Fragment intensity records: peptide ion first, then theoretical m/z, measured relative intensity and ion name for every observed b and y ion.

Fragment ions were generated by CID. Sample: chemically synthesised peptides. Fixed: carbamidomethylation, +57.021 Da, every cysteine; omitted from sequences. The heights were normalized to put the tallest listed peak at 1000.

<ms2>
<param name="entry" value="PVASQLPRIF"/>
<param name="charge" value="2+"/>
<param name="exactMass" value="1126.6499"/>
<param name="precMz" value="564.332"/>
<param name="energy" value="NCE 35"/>
<mz>197.13 268.17 355.20 425.25 435.27 466.27 481.79 483.26 515.81 532.32 596.34 645.41 693.39 773.47 849.49 860.50 931.54 962.58 1030.60</mz>
<rel>160 130 70 230 50 40 430 140 10 920 320 350 30 190 30 330 1000 20 50</rel>
<label>"b2" "b3" "b4" "b8²⁺" "y3" "y8²⁺" "b9²⁺" "b5" "y9²⁺" "y4" "b6" "y5" "b7" "y6" "b8" "y7" "y8" "b9" "y9"</label>
</ms2>

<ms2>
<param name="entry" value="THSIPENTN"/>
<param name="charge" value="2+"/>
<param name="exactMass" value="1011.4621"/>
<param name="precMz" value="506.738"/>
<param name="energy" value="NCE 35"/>
<mz>234.11 348.15 439.23 440.71 477.19 574.25 665.33 779.37 880.42</mz>
<rel>111 44 800 289 44 1000 67 200 355</rel>
<label>"y2" "y3" "b4" "b8²⁺" "y4" "y5" "b6" "b7" "b8"</label>
</ms2>

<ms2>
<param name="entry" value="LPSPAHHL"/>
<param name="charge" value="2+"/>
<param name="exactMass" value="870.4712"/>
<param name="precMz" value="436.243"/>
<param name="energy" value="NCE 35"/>
<mz>132.10 211.14 269.16 287.66 298.18 331.17 370.70 379.70 395.23 406.22 466.27 477.26 574.31 603.32 661.34 740.38 758.39</mz>
<rel>20 90 50 30 80 300 360 1000 970 40 10 20 200 70 290 40 90</rel>
<label>"y1" "b2" "y2" "y5²⁺" "b3" "y6²⁺" "b7²⁺" "y7²⁺" "b4" "y3" "b5" "y4" "y5" "b6" "y6" "b7" "y7"</label>
</ms2>

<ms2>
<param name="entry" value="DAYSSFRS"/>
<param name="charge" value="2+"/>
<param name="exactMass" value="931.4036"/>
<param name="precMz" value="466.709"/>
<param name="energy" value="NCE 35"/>
<mz>187.07 262.15 350.13 373.68 409.22 414.19 437.17 496.25 524.20 583.28 671.27 746.35 827.37</mz>
<rel>220 50 450 530 260 340 190 350 50 1000 20 550 130</rel>
<label>"b2" "y2" "b3" "y6²⁺" "y3" "b7²⁺" "b4" "y4" "b5" "y5" "b6" "y6" "b7"</label>
</ms2>

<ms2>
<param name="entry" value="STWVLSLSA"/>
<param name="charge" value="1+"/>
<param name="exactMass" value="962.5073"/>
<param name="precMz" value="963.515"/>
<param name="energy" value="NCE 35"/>
<mz>375.17 474.23 490.29 587.32 589.36 674.35 775.43 787.43 874.47 876.48</mz>
<rel>19 38 76 226 76 208 113 812 1000 57</rel>
<label>"b3" "b4" "y5" "b5" "y6" "b6" "y7" "b7" "b8" "y8"</label>
</ms2>

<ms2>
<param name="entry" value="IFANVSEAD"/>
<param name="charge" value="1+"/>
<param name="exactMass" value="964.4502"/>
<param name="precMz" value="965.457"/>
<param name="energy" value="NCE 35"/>
<mz>332.20 421.16 446.24 520.22 545.31 632.34 634.27 705.30 761.38 832.42 852.37</mz>
<rel>10 30 30 20 310 190 150 170 600 1000 40</rel>
<label>"b3" "y4" "b4" "y5" "b5" "b6" "y6" "y7" "b7" "b8" "y8"</label>
</ms2>